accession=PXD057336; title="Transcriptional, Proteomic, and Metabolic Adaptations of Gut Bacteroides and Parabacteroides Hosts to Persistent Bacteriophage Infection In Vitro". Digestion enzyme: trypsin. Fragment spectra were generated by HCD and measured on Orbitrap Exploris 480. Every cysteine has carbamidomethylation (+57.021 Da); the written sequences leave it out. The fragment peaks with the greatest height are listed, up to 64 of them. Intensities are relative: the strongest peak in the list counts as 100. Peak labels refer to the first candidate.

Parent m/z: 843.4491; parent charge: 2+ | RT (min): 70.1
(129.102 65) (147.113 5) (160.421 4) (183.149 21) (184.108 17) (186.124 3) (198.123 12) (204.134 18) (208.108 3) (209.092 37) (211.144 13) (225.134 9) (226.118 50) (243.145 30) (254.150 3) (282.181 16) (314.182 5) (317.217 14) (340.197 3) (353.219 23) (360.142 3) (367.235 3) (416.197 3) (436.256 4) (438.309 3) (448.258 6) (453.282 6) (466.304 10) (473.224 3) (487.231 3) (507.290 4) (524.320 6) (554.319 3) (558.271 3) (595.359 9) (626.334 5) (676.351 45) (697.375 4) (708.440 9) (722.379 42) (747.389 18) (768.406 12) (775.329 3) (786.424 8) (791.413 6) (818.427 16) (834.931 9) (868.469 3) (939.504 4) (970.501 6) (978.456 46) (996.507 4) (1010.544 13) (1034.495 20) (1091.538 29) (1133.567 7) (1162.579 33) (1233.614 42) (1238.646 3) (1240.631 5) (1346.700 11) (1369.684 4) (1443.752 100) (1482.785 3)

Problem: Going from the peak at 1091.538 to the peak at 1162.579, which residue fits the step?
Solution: The spacing comes out at 71.041. That corresponds to alanine (A), residue mass 71.037.

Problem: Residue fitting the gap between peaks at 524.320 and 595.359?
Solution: Observed 71.039, residue mass 71.037, matched to alanine (A).

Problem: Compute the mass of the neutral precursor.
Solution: 1684.884 Da, the result of (m/z minus 1.00728) times 2.

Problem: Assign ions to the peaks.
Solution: 147.11 y1, 204.13 y2, 317.22 y3, 448.26 y4, 676.35 y6, 747.39 y7, 818.43 y8, 978.46 y9, 1091.54 y10, 1162.58 y11, 1233.61 y12, 1346.70 y13, 1443.75 y14, 722.38 y14++, 786.42 y15++, 243.15 b2, 340.20 b3, 453.28 b4, 524.32 b5, 595.36 b6, 708.44 b7, 868.47 b8, 939.50 b9, 1010.54 b10, 1238.65 b12, 1369.68 b13, 129.10 y1-H2O, 186.12 y2-H2O, 225.13 b2-H2O, 226.12 b2-NH3, 436.26 b4-NH3, 507.29 b5-NH3, 834.93 parent-NH3++, 183.15 internal-PI-CO, 211.14 internal-PI, 282.18 internal-PIA, 353.22 internal-PIAA, 360.14 internal-PMM, 416.20 internal-AAIC, 466.30 internal-PIAAI, 473.22 internal-PMML, 626.33 internal-PIAAIC

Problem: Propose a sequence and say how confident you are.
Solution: NKPIAAICAAPMMLGK
Chance of being right: 99%
Alternative assignments: none

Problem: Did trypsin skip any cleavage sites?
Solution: None present.

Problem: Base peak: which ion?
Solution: At m/z 1443.752 the ion is y14, which denotes the last 14 residues (PIAAICAAPMMLGK), charge 1+.

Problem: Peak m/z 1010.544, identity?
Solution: m/z 1010.544: b10, the first 10 residues (NKPIAAICAA), charge 1+.